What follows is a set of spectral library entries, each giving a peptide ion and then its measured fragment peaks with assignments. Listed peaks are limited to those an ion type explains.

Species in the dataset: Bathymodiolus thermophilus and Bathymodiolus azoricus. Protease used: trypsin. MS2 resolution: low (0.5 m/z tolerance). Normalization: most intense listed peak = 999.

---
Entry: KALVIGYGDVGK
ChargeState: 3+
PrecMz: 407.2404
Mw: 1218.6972
moz: [136.19, 147.19, 291.71, 319.74, 348.32, 373.25, 412.39, 459.52, 475.29, 476.36, 509.03, 525.62, 537.43, 582.49, 583.50, 638.32, 695.51]
abundance: [143, 142, 315, 534, 990, 528, 426, 150, 999, 118, 255, 582, 89, 549, 145, 471, 647]
ion: ["immonium Y", "y1", "b6(2+)", "y6(2+)", "y7(2+)", "b7(2+)", "b4", "b9(2+)", "y5", "y5 isotope", "b10(2+)", "b5", "b11(2+) or y11-H2O(2+)", "b6", "b6 isotope", "y6", "y7"]
Confidence in the match: 99%